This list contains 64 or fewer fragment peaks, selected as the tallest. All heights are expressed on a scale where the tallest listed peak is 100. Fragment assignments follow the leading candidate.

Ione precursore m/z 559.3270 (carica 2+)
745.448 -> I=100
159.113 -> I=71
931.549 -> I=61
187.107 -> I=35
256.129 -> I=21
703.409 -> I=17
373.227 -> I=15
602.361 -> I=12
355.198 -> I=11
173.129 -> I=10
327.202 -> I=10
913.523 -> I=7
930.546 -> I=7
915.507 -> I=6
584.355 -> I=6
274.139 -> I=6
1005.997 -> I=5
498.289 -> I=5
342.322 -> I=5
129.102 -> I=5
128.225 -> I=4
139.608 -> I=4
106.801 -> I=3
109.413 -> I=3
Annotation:
mz,ion
745.45,y7
159.11,a2
931.55,y9
187.11,b2
256.13,b3-H2O
373.23,y7²⁺
355.20,b4-H2O
274.14,b3
129.10,y1-H2O
Sequence: SVSVPLTLSSK
ID confidence: favoured
Also possible: none
Neutral mass: 1116.639 Da

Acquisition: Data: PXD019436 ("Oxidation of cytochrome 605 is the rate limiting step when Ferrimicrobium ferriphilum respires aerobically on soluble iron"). Species sampled: Ferrimicrobium acidiphilum DSM 19497. Recorded for this sample: strain: DSM 19497; material: cells. Protease: trypsin. MS/MS on Orbitrap Fusion, fragmentation by HCD.